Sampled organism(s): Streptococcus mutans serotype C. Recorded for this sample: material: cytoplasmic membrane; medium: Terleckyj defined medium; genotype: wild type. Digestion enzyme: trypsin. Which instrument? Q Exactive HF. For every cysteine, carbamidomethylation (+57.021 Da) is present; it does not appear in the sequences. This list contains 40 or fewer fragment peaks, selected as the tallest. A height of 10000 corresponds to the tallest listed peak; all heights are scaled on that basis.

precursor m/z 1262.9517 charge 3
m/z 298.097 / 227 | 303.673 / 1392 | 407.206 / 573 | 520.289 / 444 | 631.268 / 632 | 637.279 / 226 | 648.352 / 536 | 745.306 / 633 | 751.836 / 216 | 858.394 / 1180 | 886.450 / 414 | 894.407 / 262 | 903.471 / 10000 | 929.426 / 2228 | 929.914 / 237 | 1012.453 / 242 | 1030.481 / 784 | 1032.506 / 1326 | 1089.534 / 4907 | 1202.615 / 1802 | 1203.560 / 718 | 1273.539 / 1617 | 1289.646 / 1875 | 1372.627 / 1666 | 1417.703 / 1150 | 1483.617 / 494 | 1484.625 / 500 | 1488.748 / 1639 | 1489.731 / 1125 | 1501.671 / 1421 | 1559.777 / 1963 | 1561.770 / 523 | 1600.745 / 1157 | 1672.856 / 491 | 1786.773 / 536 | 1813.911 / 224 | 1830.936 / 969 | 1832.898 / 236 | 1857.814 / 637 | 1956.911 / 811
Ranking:
- HCYGINLATGDAVEVGEAVGTIAAQSIGEPGTQLTMR - 0.99
Elemental formula: C160H260N46O56S2 | Precursor error: -0.5 ppm | Backbone bonds with an ion: 25 of 36 | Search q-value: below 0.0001 | From protein: DNA-directed RNA polymerase subunit beta' (rpoC, Q8DS47) | Location: 902-938 | Species: Streptococcus mutans | Precursor neutral mass: 3785.833 Da | Residues whose order the peaks leave open: H1-C2, Y3-I5, G10-A12, G16-E17, G20-T21, P30-T32, T35-R37
Interpreted peaks: 298.097 b2, 407.206 y3, 520.289 y4, 631.268 b5, 637.279 b12(2+), 648.352 y5, 745.306 b6, 858.394 b7, 886.450 y8-17, 903.471 y8, 929.426 b8, 1012.453 b9-18, 1030.481 b9, 1032.506 y9, 1089.534 y10, 1202.615 y11, 1273.539 b12, 1289.646 y12, 1372.627 b13, 1417.703 y13, 1484.625 b14-17, 1488.748 y14, 1501.671 b14, 1559.777 y15, 1600.745 b15, 1672.856 y16, 1786.773 b17, 1813.911 y18-17, 1830.936 y18, 1857.814 b18, 1956.911 b19